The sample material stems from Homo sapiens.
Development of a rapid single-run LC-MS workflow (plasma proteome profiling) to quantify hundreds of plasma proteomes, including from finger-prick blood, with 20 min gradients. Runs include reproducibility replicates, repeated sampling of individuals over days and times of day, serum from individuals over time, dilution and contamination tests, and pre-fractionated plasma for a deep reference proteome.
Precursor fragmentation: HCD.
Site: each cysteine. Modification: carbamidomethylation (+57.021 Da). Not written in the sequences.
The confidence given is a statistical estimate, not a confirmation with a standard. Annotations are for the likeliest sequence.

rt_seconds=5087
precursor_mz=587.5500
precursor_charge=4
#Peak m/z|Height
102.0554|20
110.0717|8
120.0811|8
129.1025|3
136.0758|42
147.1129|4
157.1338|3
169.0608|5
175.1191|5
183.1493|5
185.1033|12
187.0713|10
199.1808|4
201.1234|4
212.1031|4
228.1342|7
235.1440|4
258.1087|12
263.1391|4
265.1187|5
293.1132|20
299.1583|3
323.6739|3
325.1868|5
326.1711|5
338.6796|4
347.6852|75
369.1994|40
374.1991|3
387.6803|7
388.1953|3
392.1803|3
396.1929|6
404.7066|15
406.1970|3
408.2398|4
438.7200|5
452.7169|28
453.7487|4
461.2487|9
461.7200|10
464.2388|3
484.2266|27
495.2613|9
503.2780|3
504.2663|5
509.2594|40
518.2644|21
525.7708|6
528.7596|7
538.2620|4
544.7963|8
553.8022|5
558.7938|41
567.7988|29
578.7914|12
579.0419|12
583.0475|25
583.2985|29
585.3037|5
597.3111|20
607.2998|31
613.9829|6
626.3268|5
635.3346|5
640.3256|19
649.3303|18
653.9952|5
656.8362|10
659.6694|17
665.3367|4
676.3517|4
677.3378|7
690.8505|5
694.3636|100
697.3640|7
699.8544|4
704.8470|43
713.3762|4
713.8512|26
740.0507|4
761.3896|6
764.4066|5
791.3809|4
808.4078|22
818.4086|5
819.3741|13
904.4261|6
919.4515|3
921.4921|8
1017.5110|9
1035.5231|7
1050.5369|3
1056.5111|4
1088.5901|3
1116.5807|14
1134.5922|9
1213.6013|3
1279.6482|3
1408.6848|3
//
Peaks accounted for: a1 at 102.0554, imm. H at 110.0717, imm. Y at 136.0758, b2-H2O at 169.0608, y3++ at 185.1033, b2 at 187.0713, internal-NP at 212.1031, internal-LN at 228.1342, internal-VY-CO at 235.1440, b3 at 258.1087, internal-VY at 263.1391, internal-YE-CO at 265.1187, internal-YE at 293.1132, y5++ at 299.1583, b6-H2O++ at 323.6739, internal-LNP at 325.1868, internal-PLD at 326.1711, y6-H2O++ at 338.6796, y6++ at 347.6852, y3 at 369.1994, b7-H2O++ at 388.1953, internal-VYE at 392.1803, y7-NH3++ at 396.1929, y7++ at 404.7066, internal-YEL at 406.1970, b8-H2O++ at 452.7169, y8++ at 461.2487, b8++ at 461.7200, y4 at 484.2266, b9-H2O++ at 509.2594, b9++ at 518.2644, y9++ at 525.7708, b10-H2O++ at 558.7938, b10++ at 567.7988, parent-H2O++++ at 583.0475, parent-NH3++++ at 583.2985, y5 at 597.3111, y10++ at 607.2998, y15+++ at 613.9829, b11-H2O++ at 640.3256, b11++ at 649.3303, y11++ at 656.8362, y16+++ at 659.6694, y6-H2O at 676.3517, y6-NH3 at 677.3378, y6 at 694.3636, y17+++ at 697.3640, b12-H2O++ at 704.8470, y12++ at 713.3762, b12++ at 713.8512, y19+++ at 740.0507, b13-H2O++ at 761.3896, y7-NH3 at 791.3809, y7 at 808.4078, b14-H2O++ at 818.4086, b8-H2O at 904.4261, y8 at 921.4921, b9-H2O at 1017.5110, b9 at 1035.5231, y9 at 1050.5369, b10-H2O at 1116.5807, b10 at 1134.5922, y10 at 1213.6013, b11-H2O at 1279.6482, b12-H2O at 1408.6848
Candidate: EGAIHREELVYELNPLDHRG
Match confidence: 99%
Mods: none; Elemental formula: C102H159N31O33; Calculated monoisotopic mass: 2346.1717 Da; Matched intensity: 84%; Cleavages seen: 15 of 19; Neutral mass: 2346.171 Da